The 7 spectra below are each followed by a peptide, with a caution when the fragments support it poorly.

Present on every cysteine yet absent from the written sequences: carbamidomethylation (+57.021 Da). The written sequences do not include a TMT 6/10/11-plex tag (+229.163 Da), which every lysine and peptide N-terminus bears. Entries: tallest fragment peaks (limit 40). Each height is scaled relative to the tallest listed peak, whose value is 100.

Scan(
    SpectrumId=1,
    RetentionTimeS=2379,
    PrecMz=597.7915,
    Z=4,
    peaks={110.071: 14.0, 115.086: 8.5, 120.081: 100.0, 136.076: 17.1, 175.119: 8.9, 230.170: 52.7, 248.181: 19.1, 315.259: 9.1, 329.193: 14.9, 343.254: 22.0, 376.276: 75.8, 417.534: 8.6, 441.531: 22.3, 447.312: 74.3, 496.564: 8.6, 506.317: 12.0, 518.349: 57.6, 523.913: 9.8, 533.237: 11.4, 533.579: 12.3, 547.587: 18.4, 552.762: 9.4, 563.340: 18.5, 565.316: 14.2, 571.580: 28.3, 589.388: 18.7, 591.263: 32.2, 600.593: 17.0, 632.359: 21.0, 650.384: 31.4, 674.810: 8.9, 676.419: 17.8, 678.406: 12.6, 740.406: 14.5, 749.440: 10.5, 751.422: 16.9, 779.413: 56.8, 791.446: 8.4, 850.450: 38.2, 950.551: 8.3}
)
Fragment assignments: 376.28 is y1 +K, 447.31 is y2 +A, 518.35 is y3 +A, 589.39 is y4 +A, 676.42 is y5 +S, 552.76 is y8²⁺ +FQD(+37.95), 343.25 is b1 +L, 506.32 is b2 +Y, 563.34 is b3 +G, 779.41 is b5 +SE, 850.45 is b6 +A, 632.36 is b4-H2O, 315.26 is a1, 751.42 is a5, 120.08 is immonium F, 136.08 is immonium Y, 230.17 is tag ion
Interpretation: LYGSEAFATDFQDSAAAK + a calcium ion in place of two protons (+37.947 Da) (site open) (highly likely)
Source protein: Alpha-1-antichymotrypsin (SERPINA3, P01011)
Observed mass: 2387.137 Da

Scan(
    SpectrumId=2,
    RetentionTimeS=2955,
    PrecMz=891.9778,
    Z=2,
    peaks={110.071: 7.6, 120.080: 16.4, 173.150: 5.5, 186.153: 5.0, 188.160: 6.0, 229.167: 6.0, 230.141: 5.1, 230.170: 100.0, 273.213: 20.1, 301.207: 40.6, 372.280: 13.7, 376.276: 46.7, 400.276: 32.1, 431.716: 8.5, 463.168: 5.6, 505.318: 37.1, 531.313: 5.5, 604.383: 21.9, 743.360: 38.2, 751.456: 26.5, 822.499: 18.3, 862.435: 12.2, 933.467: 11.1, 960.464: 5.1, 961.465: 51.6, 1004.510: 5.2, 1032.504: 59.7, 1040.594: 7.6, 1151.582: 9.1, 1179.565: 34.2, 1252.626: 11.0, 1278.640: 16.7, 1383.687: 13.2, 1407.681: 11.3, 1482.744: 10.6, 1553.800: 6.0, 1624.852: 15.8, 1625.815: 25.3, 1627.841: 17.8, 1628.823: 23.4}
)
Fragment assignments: 376.28 is y1 +K, 505.32 is y2 +E, 604.38 is y3 +V, 751.46 is y4 +F, 822.50 is y5 +A, 1040.59 is y7 +FA, 1252.63 is y9 +D(-18.01)D, 1383.69 is y10 +M, 1482.74 is y11 +V, 301.21 is b1 +A, 400.28 is b2 +V, 531.31 is b3 +M, 743.36 is b5 +D(-18.01)D, 961.47 is b7 +FA, 1032.50 is b8 +A, 1179.57 is b9 +F, 1278.64 is b10 +V, 1407.68 is b11 +E, 273.21 is a1, 372.28 is a2, 933.47 is a7, 1004.51 is a8, 1151.58 is a9, 120.08 is immonium F, 230.17 is tag ion
Interpretation: AVMD(-18.01)DFAAFVEK (about even) / AVMDD(-18.01)FAAFVEK (about even)
Source protein: Albumin (ALB, P02768)
Observed mass: 1781.941 Da

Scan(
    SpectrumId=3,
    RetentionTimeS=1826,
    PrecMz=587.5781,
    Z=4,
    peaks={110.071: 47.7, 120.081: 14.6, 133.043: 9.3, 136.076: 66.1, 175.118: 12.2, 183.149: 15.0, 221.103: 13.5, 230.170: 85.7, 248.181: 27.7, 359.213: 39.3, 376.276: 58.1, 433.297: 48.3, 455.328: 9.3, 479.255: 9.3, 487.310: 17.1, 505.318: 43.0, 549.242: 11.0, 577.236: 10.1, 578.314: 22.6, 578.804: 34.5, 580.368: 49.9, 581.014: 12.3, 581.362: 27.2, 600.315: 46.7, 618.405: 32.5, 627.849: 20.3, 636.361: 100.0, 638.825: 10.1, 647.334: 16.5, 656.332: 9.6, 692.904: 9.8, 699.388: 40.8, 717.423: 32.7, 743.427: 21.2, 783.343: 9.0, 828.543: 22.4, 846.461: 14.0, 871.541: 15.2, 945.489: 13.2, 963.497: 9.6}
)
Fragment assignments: 376.28 is y1 +K, 636.36 is y9²⁺, 692.90 is y10²⁺ +L, 743.43 is y11²⁺ +T, 359.21 is b1 +E, 600.32 is b3 +P(+15.99)Q, 699.39 is b4 +V, 963.50 is b6 +YT, 627.85 is y9-NH3²⁺, 945.49 is b6-H2O, 136.08 is immonium Y, 230.17 is tag ion
Interpretation: EP(+15.99)QVYTLPPSRDELTK (about even)
Observed mass: 2346.283 Da

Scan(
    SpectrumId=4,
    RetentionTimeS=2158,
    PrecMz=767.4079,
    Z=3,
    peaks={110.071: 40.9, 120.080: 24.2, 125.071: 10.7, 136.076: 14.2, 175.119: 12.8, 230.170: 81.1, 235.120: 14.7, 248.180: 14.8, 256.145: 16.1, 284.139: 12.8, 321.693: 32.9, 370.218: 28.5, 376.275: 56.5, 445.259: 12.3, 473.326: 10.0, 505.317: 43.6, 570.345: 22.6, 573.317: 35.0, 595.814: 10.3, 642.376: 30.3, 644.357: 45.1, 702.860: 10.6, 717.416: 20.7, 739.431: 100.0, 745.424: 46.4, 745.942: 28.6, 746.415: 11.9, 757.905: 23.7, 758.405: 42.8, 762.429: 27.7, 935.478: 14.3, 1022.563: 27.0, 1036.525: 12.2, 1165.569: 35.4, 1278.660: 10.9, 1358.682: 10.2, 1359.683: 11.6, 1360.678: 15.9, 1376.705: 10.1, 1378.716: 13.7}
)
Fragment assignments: 376.28 is y1 +K, 505.32 is y2 +E, 642.38 is y3 +H, 321.69 is y3²⁺, 739.43 is y4 +P, 370.22 is y4²⁺, 1022.56 is y6 +PW, 445.26 is b3 +SGA, 573.32 is b4 +Q, 644.36 is b5 +A, 935.48 is b7 +TW(+3.99), 1036.53 is b8 +T, 1165.57 is b9 +E, 1278.66 is b10 +L, 1358.68 is b11-NH3, 235.12 is int PH, 256.15 is int PW-CO, 284.14 is int PW, 110.07 is immonium H, 230.17 is tag ion, 1359.68 is b11-NH3 M+1, 1360.68 is b11-NH3 M+2
Interpretation: SGAQATW(+3.99)TELPWPHEK (highly likely)
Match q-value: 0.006
Source protein: Hemopexin (HPX, P02790)
Observed mass: 2299.202 Da

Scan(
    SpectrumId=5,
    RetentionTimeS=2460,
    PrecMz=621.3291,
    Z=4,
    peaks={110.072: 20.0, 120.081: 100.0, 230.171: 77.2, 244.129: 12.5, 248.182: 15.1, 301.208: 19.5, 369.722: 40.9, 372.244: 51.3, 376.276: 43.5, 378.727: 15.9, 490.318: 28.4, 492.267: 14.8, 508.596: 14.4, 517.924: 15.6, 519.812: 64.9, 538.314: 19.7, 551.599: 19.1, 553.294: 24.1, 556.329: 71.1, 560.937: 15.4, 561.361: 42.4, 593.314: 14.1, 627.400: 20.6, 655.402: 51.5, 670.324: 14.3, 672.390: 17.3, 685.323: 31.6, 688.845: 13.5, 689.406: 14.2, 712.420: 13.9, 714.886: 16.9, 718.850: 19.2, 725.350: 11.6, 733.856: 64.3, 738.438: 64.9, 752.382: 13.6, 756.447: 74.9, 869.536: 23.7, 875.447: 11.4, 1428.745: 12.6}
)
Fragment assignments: 376.28 is y1 +K, 490.32 is y2 +N, 561.36 is y3 +A, 689.41 is y4 +Q, 685.32 is y10²⁺, 733.86 is y11²⁺ +P, 301.21 is b1 +A, 372.24 is b2 +A, 556.33 is b4 +PS, 655.40 is b5 +V, 756.45 is b6 +T, 869.54 is b7 +L, 672.39 is y4-NH3, 725.35 is y11-NH3²⁺, 538.31 is b4-H2O, 738.44 is b6-H2O, 627.40 is a5, 120.08 is immonium F, 230.17 is tag ion
Interpretation: AAPSVTLFPPSSEELQANK and a calcium ion in place of two protons (+37.947 Da), position not fixed by the fragments (highly likely)
Observed mass: 2481.287 Da

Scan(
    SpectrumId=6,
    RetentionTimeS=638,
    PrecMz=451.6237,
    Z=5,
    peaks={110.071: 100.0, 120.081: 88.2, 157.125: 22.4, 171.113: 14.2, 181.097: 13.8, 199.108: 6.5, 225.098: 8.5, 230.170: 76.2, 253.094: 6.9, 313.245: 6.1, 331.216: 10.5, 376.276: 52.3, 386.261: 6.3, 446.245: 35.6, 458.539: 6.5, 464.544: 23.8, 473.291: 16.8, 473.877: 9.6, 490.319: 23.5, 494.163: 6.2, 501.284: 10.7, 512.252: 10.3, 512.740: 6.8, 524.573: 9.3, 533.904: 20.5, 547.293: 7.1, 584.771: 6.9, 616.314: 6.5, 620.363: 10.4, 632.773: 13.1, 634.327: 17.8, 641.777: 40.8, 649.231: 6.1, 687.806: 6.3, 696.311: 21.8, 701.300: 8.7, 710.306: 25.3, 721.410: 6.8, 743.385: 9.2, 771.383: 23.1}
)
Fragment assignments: 376.28 is y1 +K, 490.32 is y2 +N, 331.22 is b1 +T, 446.25 is b2 +D, 547.29 is b3 +T, 634.33 is b4 +S, 771.38 is b5 +H, 641.78 is b9²⁺, 710.31 is b10²⁺ +H, 473.88 is b10³⁺, 473.29 is y2-NH3, 620.36 is y3-NH3, 721.41 is y4-NH3, 616.31 is b4-H2O, 632.77 is b9-H2O²⁺, 701.30 is b10-H2O²⁺, 743.39 is a5, 171.11 is int PT-CO, 181.10 is int PT-H2O, 199.11 is int PT, 225.10 is int SH, 253.09 is int DH, 110.07 is immonium H, 120.08 is immonium F, 230.17 is tag ion
Interpretation: TDTSHH(+15.99)DQDHPTFNK (more likely than not)
Observed mass: 2253.082 Da

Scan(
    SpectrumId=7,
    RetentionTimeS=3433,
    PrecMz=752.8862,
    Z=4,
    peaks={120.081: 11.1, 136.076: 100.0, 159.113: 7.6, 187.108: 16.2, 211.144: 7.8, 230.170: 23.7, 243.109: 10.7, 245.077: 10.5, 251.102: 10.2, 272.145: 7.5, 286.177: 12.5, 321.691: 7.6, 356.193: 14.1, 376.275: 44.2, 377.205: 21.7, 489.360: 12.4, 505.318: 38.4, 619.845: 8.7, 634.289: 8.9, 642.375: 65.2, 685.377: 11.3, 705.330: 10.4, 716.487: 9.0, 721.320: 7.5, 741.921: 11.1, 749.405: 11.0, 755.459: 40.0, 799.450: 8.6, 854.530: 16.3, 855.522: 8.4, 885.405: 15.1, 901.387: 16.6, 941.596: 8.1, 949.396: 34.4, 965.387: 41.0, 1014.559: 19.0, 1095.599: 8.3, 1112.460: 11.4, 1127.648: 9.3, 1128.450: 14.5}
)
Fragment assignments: no ion series assigned
Interpretation: unidentified
Observed mass: 3007.516 Da

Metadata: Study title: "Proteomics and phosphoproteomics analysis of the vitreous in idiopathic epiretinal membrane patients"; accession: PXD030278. The origin of the sample is Homo sapiens. Experimental condition: material: vitreous humor. Digestion protease: trypsin. Mass spectrometer Orbitrap Exploris 480, fragmentation HCD.